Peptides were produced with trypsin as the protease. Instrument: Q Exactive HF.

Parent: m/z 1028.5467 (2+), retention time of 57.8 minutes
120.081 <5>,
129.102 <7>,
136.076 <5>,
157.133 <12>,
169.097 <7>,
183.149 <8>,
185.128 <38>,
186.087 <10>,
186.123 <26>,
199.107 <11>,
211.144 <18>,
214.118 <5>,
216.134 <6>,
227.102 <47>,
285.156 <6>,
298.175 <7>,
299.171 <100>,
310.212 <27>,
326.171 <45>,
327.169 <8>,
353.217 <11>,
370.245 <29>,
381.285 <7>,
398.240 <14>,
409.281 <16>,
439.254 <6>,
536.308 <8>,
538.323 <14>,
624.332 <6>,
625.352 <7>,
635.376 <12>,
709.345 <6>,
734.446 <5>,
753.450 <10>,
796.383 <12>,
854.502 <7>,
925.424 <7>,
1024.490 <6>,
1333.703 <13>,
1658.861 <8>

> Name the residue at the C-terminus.
Alanine, i.e. A.

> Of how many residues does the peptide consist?
Its length is 19 residues.

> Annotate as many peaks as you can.
y(6) 709.345 | y(7) 796.383 | y(8) 925.424 | y(9) 1024.490 | y(12) 1333.703 | y(15) 1658.861 | b(2) 185.128 | b(3) 299.171 | b(4) 398.240 | b(6) 624.332 | y(2)-H2O 186.087 | a(2) 157.133 | a(4) 370.245 | int ANV 285.156 | int VPL 310.212 | int VPE 326.171 | int VPLV 409.281 | int EVPL 439.254 | int PEVPL 536.308 | int PLVVE 538.323 | int PLVVES 625.352 | int PEVPLV 635.376 | imm(F) 120.081

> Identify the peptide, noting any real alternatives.
* IANVPEVPLVVESKTFENA (prob. 99%)

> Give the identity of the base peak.
The peak at m/z 299.171 belongs to b(3), i.e. the first 3 residues (IAN), charge 1+.

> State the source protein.
60S ribosomal protein L4-B (Aud_006510, A0A8H3PB56, Aspergillus udagawae), residues 143 to 161; number of other genes with the same peptide: 3.

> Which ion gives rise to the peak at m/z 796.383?
What appears at m/z 796.383 is y(7), namely the last 7 residues (SKTFENA), charge 1+.